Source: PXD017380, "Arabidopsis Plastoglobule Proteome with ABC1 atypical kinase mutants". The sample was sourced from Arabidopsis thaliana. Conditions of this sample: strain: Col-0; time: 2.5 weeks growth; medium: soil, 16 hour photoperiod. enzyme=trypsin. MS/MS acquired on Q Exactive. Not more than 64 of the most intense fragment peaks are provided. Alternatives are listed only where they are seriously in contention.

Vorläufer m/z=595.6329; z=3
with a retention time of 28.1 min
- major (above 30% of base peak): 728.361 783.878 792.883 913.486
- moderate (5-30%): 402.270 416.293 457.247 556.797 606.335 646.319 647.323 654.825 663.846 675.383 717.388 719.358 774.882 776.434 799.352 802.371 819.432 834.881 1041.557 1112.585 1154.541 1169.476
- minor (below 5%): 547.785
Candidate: SIEEDVAQHTSGDLRK
Match probability: 0.99
Backbone bonds with an ion: 10 of 15
Order taken from the database: S1-I2, S11-D13, L14-K16
Matched peaks: 416.293 [y3], 457.247 [y8^2+], 547.785 [y10-H2O^2+], 556.797 [y10^2+], 606.335 [y11^2+], 654.825 [y12-H2O^2+], 663.846 [y12^2+], 675.383 [y6], 719.358 [y13-H2O^2+], 728.361 [y13^2+], 776.434 [y7], 783.878 [y14-H2O^2+], 792.883 [y14^2+], 913.486 [y8], 1041.557 [y9], 1112.585 [y10]